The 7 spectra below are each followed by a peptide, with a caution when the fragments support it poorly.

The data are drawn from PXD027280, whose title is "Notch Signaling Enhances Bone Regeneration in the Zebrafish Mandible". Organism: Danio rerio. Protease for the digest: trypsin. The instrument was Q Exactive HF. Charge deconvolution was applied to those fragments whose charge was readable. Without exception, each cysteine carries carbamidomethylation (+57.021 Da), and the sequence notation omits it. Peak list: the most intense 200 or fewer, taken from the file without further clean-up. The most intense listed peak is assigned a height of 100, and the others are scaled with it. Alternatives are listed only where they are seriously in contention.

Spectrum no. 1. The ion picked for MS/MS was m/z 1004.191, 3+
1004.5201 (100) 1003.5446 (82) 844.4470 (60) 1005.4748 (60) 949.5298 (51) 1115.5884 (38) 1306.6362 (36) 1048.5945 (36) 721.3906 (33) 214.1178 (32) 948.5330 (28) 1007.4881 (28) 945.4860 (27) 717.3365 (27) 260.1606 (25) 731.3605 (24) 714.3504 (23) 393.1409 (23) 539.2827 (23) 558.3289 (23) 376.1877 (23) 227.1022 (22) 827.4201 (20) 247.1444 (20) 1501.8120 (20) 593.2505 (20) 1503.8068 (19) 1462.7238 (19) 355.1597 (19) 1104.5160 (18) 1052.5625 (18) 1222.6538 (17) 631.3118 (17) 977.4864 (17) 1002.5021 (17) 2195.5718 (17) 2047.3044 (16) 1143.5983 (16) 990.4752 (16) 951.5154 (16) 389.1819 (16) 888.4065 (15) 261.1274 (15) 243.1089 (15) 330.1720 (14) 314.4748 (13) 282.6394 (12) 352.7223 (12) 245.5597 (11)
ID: VFELNQITGLSIYNDVTLSTVNVETLQ, probable, 90%
Molecular formula: C134H216N32O46; Observed mass: 3009.551 Da
Interpreted peaks: 260.1606 [y2], 247.1444 [b2], 376.1877 [b3], 731.3605 [b6], 844.4470 [b7], 945.4860 [b8], 1002.5021 [b9], 1115.5884 [b10], 714.3504 [b6-NH3], 827.4201 [b7-NH3]

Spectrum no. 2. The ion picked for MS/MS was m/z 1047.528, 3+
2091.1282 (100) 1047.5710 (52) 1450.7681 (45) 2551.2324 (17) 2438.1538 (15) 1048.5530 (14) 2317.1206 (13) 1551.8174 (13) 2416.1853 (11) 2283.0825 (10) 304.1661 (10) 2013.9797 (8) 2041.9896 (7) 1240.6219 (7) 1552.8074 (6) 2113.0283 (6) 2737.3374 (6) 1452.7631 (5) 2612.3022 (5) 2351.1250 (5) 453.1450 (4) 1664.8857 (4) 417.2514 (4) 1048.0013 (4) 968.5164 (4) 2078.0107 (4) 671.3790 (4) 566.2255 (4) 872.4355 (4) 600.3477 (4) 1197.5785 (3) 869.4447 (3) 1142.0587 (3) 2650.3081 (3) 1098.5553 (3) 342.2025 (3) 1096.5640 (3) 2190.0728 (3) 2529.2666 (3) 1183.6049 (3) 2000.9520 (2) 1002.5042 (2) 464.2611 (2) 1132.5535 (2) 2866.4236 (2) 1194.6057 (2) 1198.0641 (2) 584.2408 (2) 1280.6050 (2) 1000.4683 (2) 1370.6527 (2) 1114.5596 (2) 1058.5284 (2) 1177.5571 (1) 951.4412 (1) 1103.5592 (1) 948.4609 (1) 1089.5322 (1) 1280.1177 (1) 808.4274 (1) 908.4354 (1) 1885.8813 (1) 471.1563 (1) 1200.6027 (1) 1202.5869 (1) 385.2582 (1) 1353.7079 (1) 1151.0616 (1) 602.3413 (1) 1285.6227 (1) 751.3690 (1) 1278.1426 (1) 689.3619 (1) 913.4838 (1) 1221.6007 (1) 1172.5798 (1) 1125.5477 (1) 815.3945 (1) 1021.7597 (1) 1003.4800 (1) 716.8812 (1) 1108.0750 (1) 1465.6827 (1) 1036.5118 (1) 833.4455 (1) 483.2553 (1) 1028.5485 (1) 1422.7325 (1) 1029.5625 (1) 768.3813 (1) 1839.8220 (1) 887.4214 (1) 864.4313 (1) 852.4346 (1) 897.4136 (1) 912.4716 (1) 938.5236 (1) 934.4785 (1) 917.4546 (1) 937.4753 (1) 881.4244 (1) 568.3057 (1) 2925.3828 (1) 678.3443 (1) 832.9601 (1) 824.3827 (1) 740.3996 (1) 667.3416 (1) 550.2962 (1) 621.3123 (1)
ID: no confident match
Observed mass: 3139.562 Da

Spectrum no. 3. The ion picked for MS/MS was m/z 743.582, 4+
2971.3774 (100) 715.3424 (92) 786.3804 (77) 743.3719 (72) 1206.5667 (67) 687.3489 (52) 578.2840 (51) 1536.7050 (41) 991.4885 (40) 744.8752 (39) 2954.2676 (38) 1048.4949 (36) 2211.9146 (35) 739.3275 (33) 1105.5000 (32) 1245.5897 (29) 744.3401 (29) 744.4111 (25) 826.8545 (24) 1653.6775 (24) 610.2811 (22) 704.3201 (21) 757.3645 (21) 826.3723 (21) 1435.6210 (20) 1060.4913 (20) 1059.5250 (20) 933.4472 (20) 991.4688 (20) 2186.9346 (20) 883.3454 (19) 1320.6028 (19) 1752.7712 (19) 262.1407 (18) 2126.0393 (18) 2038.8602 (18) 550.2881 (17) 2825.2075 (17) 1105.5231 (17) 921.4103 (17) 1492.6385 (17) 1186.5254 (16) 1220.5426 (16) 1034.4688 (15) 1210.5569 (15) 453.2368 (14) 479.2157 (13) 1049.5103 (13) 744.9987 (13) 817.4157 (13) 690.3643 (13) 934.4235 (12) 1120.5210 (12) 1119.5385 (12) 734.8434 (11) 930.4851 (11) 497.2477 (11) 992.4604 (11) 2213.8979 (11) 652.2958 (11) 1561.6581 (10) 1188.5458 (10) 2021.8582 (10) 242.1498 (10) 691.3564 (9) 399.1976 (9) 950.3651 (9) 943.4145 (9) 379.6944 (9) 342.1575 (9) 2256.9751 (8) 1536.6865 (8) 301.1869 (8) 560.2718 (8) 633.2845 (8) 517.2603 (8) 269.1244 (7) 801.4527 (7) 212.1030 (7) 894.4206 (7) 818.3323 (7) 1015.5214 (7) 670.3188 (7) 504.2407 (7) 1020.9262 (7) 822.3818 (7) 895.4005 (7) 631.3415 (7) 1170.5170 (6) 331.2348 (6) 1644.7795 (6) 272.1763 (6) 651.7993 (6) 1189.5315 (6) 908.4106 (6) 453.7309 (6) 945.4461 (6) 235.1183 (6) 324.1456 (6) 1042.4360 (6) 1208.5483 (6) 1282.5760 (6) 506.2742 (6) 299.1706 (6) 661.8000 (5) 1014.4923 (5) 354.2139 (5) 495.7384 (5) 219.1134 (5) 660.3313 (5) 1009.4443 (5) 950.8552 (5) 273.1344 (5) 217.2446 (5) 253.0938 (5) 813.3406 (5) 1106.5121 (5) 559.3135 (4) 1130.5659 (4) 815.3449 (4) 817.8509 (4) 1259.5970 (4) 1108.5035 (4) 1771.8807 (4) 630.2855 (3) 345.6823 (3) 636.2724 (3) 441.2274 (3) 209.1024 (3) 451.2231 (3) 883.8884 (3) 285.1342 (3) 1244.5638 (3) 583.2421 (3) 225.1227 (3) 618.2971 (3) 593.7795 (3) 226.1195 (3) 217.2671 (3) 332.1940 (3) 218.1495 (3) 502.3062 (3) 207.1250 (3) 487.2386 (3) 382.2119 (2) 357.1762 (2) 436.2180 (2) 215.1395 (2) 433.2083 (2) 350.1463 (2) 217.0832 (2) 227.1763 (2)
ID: no confident match
Observed mass: 2970.299 Da

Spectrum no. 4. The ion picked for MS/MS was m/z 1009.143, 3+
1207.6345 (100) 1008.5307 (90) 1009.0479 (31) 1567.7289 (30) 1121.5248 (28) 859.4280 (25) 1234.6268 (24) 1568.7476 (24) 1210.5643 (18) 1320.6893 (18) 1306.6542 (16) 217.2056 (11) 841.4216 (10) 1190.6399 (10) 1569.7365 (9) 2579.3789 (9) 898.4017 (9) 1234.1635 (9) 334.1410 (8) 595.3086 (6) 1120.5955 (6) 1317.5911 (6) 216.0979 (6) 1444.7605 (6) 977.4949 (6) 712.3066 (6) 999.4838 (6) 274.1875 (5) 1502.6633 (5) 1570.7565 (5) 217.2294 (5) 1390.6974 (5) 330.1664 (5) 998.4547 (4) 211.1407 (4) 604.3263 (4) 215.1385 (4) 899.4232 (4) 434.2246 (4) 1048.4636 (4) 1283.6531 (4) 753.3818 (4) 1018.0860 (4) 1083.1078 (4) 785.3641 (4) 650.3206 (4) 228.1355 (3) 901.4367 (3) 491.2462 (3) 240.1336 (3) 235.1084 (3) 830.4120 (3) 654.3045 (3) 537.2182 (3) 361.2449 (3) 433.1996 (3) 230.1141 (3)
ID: no confident match
Observed mass: 3024.407 Da

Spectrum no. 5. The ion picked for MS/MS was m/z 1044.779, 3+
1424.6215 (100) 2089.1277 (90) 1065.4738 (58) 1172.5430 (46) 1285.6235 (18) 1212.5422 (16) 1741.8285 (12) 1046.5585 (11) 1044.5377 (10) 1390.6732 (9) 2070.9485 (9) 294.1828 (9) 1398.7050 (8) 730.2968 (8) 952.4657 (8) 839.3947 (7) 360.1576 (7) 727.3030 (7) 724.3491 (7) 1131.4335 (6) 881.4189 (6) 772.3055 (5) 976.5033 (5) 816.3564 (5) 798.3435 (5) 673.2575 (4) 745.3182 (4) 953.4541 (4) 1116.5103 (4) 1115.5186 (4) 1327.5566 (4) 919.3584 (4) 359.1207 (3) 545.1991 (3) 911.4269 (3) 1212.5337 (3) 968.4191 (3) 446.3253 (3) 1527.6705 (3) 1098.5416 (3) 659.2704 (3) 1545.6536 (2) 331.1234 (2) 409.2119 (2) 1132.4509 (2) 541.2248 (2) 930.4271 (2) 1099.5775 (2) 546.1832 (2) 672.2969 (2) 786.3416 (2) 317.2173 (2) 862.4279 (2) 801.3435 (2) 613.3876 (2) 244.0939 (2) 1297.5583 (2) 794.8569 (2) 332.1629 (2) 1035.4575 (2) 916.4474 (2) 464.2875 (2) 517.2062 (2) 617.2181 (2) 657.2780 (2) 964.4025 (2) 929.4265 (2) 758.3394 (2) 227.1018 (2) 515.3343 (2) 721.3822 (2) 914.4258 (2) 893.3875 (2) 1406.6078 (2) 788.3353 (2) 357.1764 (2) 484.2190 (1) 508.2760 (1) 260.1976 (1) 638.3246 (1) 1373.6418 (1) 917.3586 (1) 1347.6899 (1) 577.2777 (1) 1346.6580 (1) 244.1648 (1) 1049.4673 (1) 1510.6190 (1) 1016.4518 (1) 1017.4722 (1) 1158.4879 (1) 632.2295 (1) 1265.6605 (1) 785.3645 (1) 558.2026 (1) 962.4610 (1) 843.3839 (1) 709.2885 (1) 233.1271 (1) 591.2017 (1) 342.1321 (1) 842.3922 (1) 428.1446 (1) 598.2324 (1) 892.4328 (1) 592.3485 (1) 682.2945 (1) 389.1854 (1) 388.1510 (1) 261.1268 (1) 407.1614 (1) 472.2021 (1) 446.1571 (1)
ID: AGDDWSIALNDGSGDAYPDFPEDSEVDFK, secure, 99%
Molecular formula: C137H190N32O53; Observed mass: 3131.315 Da
Interpreted peaks: 294.1828 [y2], 409.2119 [y3], 508.2760 [y4], 724.3491 [y6], 839.3947 [y7], 968.4191 [y8], 1065.4738 [y9], 1212.5422 [y10], 1327.5566 [y11], 1424.6215 [y12], 244.0939 [b3], 359.1207 [b4], 545.1991 [b5], 632.2295 [b6], 745.3182 [b7], 816.3564 [b8], 929.4265 [b9], 1158.4879 [b11], 1545.6536 [b16], 1406.6078 [y12-H2O], 727.3030 [b7-H2O], 798.3435 [b8-H2O], 911.4269 [b9-H2O], 331.1234 [a4], 517.2062 [a5], 227.1018 [int(PE)], 332.1629 [int(AYP)], 342.1321 [int(PED)], 360.1576 [int(PDF)], 558.2026 [int(PEDSE)]

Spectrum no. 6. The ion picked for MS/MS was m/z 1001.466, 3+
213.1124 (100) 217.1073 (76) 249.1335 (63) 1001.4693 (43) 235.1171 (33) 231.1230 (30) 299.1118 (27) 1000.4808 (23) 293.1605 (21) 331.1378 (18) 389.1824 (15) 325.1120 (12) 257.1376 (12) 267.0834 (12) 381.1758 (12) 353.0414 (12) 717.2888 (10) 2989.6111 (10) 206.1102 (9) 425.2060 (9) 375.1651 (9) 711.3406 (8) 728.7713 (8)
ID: no reliable match
Observed mass: 3001.376 Da

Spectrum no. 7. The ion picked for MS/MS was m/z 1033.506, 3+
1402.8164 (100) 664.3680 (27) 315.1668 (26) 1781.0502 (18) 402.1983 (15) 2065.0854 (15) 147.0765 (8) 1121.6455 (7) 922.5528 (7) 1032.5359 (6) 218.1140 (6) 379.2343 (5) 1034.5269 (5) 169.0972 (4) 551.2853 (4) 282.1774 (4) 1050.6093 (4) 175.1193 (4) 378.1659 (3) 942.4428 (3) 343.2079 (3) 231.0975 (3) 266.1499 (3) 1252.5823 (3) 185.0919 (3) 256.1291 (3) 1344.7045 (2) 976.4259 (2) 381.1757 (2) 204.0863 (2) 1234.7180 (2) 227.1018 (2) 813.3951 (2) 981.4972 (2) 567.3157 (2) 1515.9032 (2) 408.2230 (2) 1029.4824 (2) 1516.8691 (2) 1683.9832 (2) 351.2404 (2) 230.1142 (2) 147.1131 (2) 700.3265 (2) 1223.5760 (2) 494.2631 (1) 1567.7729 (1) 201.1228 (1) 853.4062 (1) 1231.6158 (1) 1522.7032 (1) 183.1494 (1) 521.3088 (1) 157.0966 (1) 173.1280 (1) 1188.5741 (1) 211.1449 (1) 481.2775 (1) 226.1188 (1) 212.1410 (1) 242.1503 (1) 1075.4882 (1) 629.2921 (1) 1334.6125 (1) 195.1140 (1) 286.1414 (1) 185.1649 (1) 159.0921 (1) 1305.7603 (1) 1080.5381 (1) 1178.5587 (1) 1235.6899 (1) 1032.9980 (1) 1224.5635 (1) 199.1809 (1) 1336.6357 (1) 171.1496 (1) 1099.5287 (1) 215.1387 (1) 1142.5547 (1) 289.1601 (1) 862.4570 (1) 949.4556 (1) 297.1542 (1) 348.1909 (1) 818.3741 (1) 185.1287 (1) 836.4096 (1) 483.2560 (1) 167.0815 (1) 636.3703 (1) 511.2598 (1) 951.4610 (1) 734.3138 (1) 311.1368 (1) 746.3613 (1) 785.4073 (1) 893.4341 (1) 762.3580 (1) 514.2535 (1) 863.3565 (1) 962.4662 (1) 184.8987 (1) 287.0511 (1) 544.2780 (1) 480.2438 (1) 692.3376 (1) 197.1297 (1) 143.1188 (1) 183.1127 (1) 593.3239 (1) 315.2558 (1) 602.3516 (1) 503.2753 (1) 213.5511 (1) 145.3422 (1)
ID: unassigned
Observed mass: 3097.496 Da